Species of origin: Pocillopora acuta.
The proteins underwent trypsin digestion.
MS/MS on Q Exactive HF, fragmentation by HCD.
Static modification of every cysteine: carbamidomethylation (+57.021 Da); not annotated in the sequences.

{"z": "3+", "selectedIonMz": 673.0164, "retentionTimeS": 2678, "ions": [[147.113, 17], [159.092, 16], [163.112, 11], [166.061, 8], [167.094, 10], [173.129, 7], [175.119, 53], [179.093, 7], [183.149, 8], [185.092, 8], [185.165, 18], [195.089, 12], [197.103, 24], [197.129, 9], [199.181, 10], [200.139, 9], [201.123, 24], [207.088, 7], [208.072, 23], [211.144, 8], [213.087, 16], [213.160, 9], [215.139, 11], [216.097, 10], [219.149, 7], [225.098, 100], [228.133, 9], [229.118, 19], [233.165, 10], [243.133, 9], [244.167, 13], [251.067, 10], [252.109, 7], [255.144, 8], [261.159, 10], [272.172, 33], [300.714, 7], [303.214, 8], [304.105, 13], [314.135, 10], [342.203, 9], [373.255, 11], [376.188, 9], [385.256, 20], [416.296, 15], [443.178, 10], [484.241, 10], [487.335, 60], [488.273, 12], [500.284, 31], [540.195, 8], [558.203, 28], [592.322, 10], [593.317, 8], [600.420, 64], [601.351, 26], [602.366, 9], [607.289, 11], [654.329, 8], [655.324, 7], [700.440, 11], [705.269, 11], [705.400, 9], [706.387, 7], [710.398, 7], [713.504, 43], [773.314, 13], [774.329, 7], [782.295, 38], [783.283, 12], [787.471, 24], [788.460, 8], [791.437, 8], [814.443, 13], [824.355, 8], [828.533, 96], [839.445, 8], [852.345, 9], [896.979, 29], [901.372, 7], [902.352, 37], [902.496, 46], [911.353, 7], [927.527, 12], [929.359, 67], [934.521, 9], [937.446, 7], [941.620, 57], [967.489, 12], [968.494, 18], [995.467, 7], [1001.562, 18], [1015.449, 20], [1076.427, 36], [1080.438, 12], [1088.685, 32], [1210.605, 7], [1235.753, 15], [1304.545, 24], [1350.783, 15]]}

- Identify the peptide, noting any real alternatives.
  SHPDTEDFFLDIIALKR
Est. probability: 0.99

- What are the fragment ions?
  225.098 = b2; 828.533 = y7; 929.359 = b8; 600.420 = y5; 487.335 = y4; 941.620 = y8; 175.119 = y1; 713.504 = y6; 782.295 = b7; 1076.427 = b9; 1088.685 = y9; 896.979 = y15 2+; 558.203 = PDTED internal; 197.103 = a2; 1304.545 = b11; 201.123 = LD-CO internal; 229.118 = LD internal; 213.087 = PD internal; 416.296 = y3; 1235.753 = y10; 1350.783 = y11; 705.269 = PDTEDF internal; 443.178 = PDTE internal; 314.135 = PDT internal; 261.159 = FL internal; 233.165 = FL-CO internal; 200.139 = y3-NH3 2+; 376.188 = FLD internal; 342.203 = LDI internal; 303.214 = y2; 185.092 = PD-CO internal; 839.445 = y14-H2O 2+; 911.353 = b8-H2O; 207.088 = b2-H2O; 901.372 = a8; 300.714 = y5 2+

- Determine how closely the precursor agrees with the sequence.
  Since the calculated m/z is 673.0178, the error works out to -2.1 ppm.